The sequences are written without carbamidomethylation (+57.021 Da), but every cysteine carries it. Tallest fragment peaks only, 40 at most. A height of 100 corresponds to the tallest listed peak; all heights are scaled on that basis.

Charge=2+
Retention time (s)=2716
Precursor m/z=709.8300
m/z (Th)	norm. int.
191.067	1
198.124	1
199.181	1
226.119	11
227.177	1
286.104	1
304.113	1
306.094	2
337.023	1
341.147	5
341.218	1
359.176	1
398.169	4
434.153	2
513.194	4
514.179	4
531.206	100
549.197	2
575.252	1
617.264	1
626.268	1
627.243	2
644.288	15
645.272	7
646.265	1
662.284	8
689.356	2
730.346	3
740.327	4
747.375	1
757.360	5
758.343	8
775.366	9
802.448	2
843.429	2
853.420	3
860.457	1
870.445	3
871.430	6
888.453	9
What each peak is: y2 = 191.067 | int. PQ-CO = 198.124 | int. IL-CO = 199.181 | int. PQ = 226.119 | int. IL = 227.177 | b3-H2O = 286.104 | b3 = 304.113 | y3 = 306.094 | int. PQD = 341.147 | int. NIL = 341.218 | int. MNI = 359.176 | int. PQDG = 398.169 | y4 = 434.153 | y5-H2O = 513.194 | y5-NH3 = 514.179 | y5 = 531.206 | b5 = 549.197 | y6 = 644.288 | b6 = 662.284 | a7 = 747.375 | b7-NH3 = 758.343 | b7 = 775.366 | y8-NH3 = 853.420 | a8 = 860.457 | b8-NH3 = 871.430 | b8 = 888.453
Leading candidate: SSEMNILIPQDGD (0.99)
Theoretical neutral mass: 1417.6395 Da; Mass error: +4.2 ppm; Matched intensity: 85%; Protein: Adenylyl cyclase-associated protein 2 (CAP2, P40123); Protein positions: 437-449; Neutral mass: 1417.645 Da

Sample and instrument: Material from Homo sapiens was analysed. The spectra were recorded with HCD fragmentation.